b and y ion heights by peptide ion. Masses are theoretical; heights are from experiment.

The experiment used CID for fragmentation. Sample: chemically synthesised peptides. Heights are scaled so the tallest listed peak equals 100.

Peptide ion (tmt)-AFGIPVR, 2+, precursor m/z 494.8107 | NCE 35
175.12,29 <y1>
301.21,17 <b1>
371.24,11 <y3>
448.28,9 <b2>
484.32,2 <y4>
505.30,19 <b3>
541.35,15 <y5>
618.38,100 <b4>
688.41,31 <y6>
715.43,7 <b5>
814.50,47 <b6>

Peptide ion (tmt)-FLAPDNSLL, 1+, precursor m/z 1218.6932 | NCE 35
377.24,9 <b1>
490.32,23 <b2>
561.36,55 <b3>
658.34,100 <y6>
729.38,55 <y7>
773.44,64 <b5>
842.46,27 <y8>
887.48,36 <b6>
974.51,36 <b7>
1087.60,86 <b8>

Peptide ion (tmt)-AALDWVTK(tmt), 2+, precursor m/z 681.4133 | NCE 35
301.21,12 <b1>
372.24,17 <b2>
376.28,32 <y1>
477.32,32 <y2>
485.33,16 <b3>
576.39,18 <y3>
600.36,100 <b4>
762.47,85 <y4>
786.43,18 <b5>
877.50,20 <y5>
885.50,19 <b6>
986.55,14 <b7>
990.58,12 <y6>
1061.62,12 <y7>

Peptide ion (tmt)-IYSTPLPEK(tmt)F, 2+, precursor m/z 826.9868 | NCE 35
343.25,31 <b1>
506.32,29 <b2>
523.34,27 <y2>
593.35,30 <b3>
652.39,3 <y3>
694.40,53 <b4>
744.45,47 <b9 2+>
749.44,89 <y4>
862.52,6 <y5>
904.53,34 <b6>
959.58,100 <y6>
1060.62,17 <y7>
1130.63,14 <b8>
1147.66,26 <y8>
1310.72,35 <y9>

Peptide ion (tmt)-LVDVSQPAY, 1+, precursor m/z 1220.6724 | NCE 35
343.25,2 <b1>
442.32,7 <b2>
557.35,47 <b3>
656.42,27 <b4>
743.45,21 <b5>
871.51,100 <b6>
968.56,7 <b7>
1039.60,33 <b8>

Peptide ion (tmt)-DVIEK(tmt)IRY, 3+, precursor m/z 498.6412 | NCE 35
345.20,5 <b1>
404.77,9 <y4 2+>
444.27,100 <b2>
469.29,1 <y5 2+>
522.33,10 <b5 2+>
525.83,2 <y6 2+>
557.35,2 <b3>
575.36,9 <y7 2+>
578.87,8 <b6 2+>
686.39,4 <b4>

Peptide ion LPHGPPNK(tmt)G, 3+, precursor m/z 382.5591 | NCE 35
211.14,2 <b2>
217.15,1 <y2 2+>
251.64,1 <b5 2+>
300.17,6 <b6 2+>
322.70,7 <y4 2+>
348.20,6 <b3>
357.19,100 <b7 2+>
371.23,15 <y5 2+>
399.74,4 <y6 2+>
405.22,3 <b4>
433.30,21 <y2>
468.27,17 <y7 2+>
502.28,4 <b5>
516.79,9 <y8 2+>
547.34,6 <y3>
599.33,3 <b6>
644.39,2 <y4>

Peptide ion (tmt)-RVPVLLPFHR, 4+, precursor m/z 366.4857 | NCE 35
156.59,2 <y2 2+>
175.12,3 <y1>
230.13,1 <y3 2+>
243.17,1 <b2 2+>
278.65,26 <y4 2+>
312.18,19 <y2>
326.87,3 <y8 3+>
335.20,2 <y5 2+>
341.23,9 <b4 2+>
397.78,51 <b5 2+>
430.27,2 <b9 3+>
454.32,100 <b6 2+>
459.25,11 <y3>
556.30,13 <y4>
576.38,5 <b8 2+>

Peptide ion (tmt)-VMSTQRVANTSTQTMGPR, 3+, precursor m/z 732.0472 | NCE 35
272.17,2 <y2>
329.19,16 <y3>
345.17,1 <y6 2+>
439.21,1 <y8 2+>
460.23,20 <y4>
466.76,21 <b6 2+>
489.74,2 <y9 2+>
516.30,4 <b7 2+>
547.31,10 <b3>
551.82,7 <b8 2+>
561.28,10 <y5>
582.28,1 <y11 2+>
608.84,12 <b9 2+>
631.81,4 <y12 2+>
648.36,13 <b4>
659.36,43 <b10 2+>
689.34,18 <y6>
702.88,19 <b11 2+>
709.86,51 <y13 2+>
753.40,8 <b12 2+>
773.89,4 <y14 2+>
776.42,12 <b5>
790.39,11 <y7>
817.43,23 <b13 2+>
824.42,5 <y15 2+>
867.93,57 <y16 2+>
877.42,20 <y8>
932.52,3 <b6>
933.45,100 <y17 2+>
961.98,23 <b16 2+>
978.47,13 <y9>
1010.51,19 <b17 2+>
1031.59,1 <b7>
1092.51,14 <y10>
1102.62,2 <b8>
1163.55,18 <y11>
1216.67,1 <b9>
1262.62,12 <y12>

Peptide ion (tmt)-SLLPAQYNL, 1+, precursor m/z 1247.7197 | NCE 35
430.29,28 <b2>
537.27,2 <y4>
543.37,100 <b3>
640.42,4 <b4>
705.36,60 <y6>
711.46,20 <b5>
818.44,16 <y7>
839.52,64 <b6>
931.52,2 <y8>
1002.58,66 <b7>
1116.63,61 <b8>

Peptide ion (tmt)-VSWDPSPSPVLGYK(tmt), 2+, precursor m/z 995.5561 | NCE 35
329.24,4 <b1>
376.28,4 <y1>
416.27,4 <b2>
539.34,3 <y2>
596.36,11 <y3>
602.35,4 <b3>
637.37,1 <y10 2+>
709.44,8 <y4>
717.38,100 <b4>
901.46,6 <b6>
905.57,9 <y6>
1085.55,3 <b8>
1089.65,13 <y8>
1176.68,2 <y9>
1273.74,92 <y10>
1281.67,3 <b10>
1388.76,6 <y11>
1394.75,5 <b11>
1451.77,1 <b12>
1574.84,2 <y12>
1614.84,3 <b13>
1661.87,6 <y13>

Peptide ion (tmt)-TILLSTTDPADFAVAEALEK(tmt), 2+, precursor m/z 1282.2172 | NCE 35
376.28,3 <y1>
444.30,10 <b2>
505.32,5 <y2>
557.39,24 <b3>
618.40,5 <y3>
670.47,27 <b4>
689.44,11 <y4>
757.50,13 <b5>
818.48,6 <y5>
858.55,5 <b6>
889.52,16 <y6>
959.60,5 <b7>
988.59,9 <y7>
1059.62,9 <y8>
1060.57,2 <y18 2+>
1074.62,100 <b8>
1171.68,1 <b9>
1206.69,32 <y9>
1242.71,4 <b10>
1321.72,6 <y10>
1357.74,16 <b11>
1392.76,2 <y11>
1489.81,94 <y12>
1504.81,3 <b12>
1575.85,4 <b13>
1604.84,14 <y13>
1674.92,5 <b14>
1705.88,9 <y14>
1745.95,3 <b15>
1806.93,8 <y15>
1874.99,3 <b16>
1893.96,14 <y16>
1946.03,2 <b17>

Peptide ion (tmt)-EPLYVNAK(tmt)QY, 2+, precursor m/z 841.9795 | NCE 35
359.21,25 <b1>
456.27,3 <b2>
569.35,7 <b3>
614.35,1 <y8 2+>
662.88,5 <y9 2+>
667.40,8 <y3>
687.41,24 <b8 2+>
732.41,12 <b4>
738.43,7 <y4>
751.44,100 <b9 2+>
831.48,5 <b5>
852.48,13 <y5>
945.52,4 <b6>
951.55,14 <y6>
1016.56,5 <b7>
1114.61,12 <y7>
1227.69,2 <y8>
1324.75,52 <y9>

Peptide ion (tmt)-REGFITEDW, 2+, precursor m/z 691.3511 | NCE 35
320.12,2 <y2>
386.27,1 <b1>
416.75,2 <b5 2+>
467.27,2 <b6 2+>
515.31,1 <b2>
531.79,7 <b7 2+>
572.34,1 <b3>
589.31,100 <b8 2+>
663.30,2 <y5>
719.40,1 <b4>
832.49,2 <b5>
1062.58,2 <b7>
1177.61,1 <b8>